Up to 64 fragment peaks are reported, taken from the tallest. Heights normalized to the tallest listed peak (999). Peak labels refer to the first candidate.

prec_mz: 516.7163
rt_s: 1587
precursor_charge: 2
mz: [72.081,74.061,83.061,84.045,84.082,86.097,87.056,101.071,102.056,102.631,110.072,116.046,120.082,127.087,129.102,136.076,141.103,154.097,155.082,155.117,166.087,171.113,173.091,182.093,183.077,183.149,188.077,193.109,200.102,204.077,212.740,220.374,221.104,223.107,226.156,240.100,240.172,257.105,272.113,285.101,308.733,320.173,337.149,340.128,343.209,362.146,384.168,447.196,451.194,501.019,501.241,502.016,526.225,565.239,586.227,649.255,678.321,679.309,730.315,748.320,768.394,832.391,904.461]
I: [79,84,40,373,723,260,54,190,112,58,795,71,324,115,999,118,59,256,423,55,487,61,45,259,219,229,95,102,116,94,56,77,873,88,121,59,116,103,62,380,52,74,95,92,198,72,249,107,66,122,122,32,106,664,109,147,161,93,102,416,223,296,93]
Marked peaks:
mz,ion
72.081,immonium V
110.072,immonium H
120.082,immonium F
166.087,y(1)
221.104,b(2)-CH4SO
223.107,y(2)
257.105,a(2)
285.101,b(2)
320.173,b(3)-CH4SO
362.146,b(6)^2
384.168,b(3)
447.196,y(4)
586.227,b(5)
649.255,y(6)
730.315,y(7)-H2O
748.320,y(7)
Suggested sequence: M[Oxidation]HVSDHSGF [near certain, 99%]
Modified residues: oxidation on M1 | Formula: C43H61N13O15S | Calculated mass: 1031.4131 Da | Mass error: +4.8 ppm | Intensity explained: 35% | Bonds covered: 6 of 8 | Protein match: Protein prenyltransferase alpha subunit repeat-containing protein 1 (PTAR1, Q7Z6K3) | Location: 229-237 | Species: Homo sapiens
Further peaks fit a co-eluting peptide: QAGPINREM[Oxidation], 2+, precursor 516.25. Ions: b(2) 200.102, y(3) 451.194, y(4) 565.239, y(5) 678.321, y(7) 832.391

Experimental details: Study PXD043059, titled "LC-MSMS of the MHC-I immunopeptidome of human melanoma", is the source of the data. The sample is from Homo sapiens. Recorded for this sample: extract: MHC class I immunoprecipitated peptides. A protease was not used on the sample before the peptides were measured. For these measurements the instrument was orbitrap.